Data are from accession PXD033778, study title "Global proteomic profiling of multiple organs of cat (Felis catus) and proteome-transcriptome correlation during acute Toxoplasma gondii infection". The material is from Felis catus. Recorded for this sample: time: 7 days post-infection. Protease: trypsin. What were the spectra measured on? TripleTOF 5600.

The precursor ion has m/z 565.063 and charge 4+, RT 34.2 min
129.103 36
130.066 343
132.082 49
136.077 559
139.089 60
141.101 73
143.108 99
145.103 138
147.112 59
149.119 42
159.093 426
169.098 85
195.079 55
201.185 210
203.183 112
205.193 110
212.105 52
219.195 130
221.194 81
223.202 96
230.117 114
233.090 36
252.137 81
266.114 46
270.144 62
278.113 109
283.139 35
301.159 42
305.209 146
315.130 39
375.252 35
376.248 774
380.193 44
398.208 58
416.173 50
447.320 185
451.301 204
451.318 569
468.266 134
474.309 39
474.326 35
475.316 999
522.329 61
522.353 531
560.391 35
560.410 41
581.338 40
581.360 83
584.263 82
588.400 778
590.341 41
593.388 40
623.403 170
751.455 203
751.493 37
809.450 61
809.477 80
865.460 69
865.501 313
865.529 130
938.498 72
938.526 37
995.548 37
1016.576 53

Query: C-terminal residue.
K (lysine).

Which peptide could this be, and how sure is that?
(+304.21)-AVIYNPATQADWTAK(+304.21)
Reliability: 99%

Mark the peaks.
immonium Y 136.077, internal PA-CO 141.101, immonium W 159.093, internal PA 169.098, internal PAT 270.144, internal YN 278.113, internal NPA 283.139, whole tag 305.209, internal QAD 315.130, b1 376.248, internal TQAD 416.173, a2 447.320, y1 451.318, b2 475.316, y2 522.353, a3 560.410, internal PATQAD 584.263, b3 588.400, y3 623.403, b4 751.455, y4 809.477, b5 865.501, y6 995.548, b7-NH3 1016.576